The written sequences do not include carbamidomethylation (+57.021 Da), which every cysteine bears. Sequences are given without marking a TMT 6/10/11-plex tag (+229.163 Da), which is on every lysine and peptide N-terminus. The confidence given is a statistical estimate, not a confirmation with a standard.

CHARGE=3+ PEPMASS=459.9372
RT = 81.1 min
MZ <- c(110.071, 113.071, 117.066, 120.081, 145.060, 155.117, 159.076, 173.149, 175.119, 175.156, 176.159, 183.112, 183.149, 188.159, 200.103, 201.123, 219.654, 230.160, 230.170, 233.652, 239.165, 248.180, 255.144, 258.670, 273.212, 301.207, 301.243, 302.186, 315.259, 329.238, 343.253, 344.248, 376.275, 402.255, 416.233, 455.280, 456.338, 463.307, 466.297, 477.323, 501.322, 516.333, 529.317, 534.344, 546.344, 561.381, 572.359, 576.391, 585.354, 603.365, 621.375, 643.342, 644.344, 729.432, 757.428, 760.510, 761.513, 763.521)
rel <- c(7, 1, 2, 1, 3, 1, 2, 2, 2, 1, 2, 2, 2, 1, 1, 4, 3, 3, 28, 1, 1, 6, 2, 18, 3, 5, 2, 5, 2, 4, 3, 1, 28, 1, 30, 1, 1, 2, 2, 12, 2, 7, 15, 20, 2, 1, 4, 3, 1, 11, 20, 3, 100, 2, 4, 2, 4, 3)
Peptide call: ADLDISGTK, 0.99
Elemental formula: C54[13C]8H106N12[15N]2O20; Calculated monoisotopic mass: 1376.7917 Da; Backbone bonds with an ion: 8 of 8; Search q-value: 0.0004; Protein match: AHNAK nucleoprotein (Ahnak, E9Q616); Protein positions: 775-783; Order not fixed by the main ion series: none
Peaks accounted for: 117.066 is internal SG-CO | 145.060 is internal SG | 159.076 is internal GT | 183.112 is internal IS-H2O | 201.123 is internal IS | 230.160 is y2-H2O²⁺ | 230.170 is whole tag | 239.165 is y2²⁺ | 258.670 is y3-H2O²⁺ | 273.212 is a1 | 301.207 is b1 | 302.186 is y4-H2O²⁺ | 376.275 is y1 | 416.233 is b2 | 477.323 is y2 | 501.322 is a3 | 516.333 is y3-H2O | 529.317 is b3 | 534.344 is y3 | 603.365 is y4-H2O | 621.375 is y4 | 644.344 is b4 | 729.432 is a5 | 757.428 is b5

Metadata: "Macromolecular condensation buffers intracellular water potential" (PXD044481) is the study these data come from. The analysed material came from Mus musculus. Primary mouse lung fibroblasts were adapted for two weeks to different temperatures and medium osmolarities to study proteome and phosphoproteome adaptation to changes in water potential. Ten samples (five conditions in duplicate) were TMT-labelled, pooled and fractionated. The digest was prepared with trypsin. Acquired on Q Exactive with HCD.